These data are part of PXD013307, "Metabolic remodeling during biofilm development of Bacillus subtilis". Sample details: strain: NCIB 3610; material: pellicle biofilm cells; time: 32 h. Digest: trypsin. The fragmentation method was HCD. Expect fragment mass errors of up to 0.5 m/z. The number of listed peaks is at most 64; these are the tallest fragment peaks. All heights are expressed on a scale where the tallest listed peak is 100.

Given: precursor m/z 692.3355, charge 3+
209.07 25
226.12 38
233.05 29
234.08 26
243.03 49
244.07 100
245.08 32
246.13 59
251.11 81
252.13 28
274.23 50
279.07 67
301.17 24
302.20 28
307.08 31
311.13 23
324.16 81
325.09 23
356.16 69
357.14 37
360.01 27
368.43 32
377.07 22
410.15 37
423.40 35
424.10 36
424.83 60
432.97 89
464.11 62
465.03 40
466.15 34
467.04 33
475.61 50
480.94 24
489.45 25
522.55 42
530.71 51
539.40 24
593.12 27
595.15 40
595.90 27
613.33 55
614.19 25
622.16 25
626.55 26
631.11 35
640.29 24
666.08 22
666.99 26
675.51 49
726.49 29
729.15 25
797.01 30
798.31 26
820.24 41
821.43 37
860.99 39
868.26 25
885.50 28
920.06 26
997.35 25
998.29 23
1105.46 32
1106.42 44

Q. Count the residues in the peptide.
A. A total of 18 residues.

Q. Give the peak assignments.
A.
356.16,y3 +HLS
613.33,y5 +EQ
726.49,y6 +I
868.26,y8 +AA
997.35,y9 +E
324.16,b2 +WH
432.97,b7++
489.45,b8++ +I
640.29,b11++ +TEA
675.51,b12++ +A
920.06,b16-H2O++
614.19,y5 isotope

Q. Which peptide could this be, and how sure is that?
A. WHTSHSQITEAAIEQHLS (99%)

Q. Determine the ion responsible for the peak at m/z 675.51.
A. m/z 675.51 is identified as b12++, representing the first 12 residues (WHTSHSQITEAA), charge 2+.

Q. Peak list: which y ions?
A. y3, y5, y6, y8 and y9.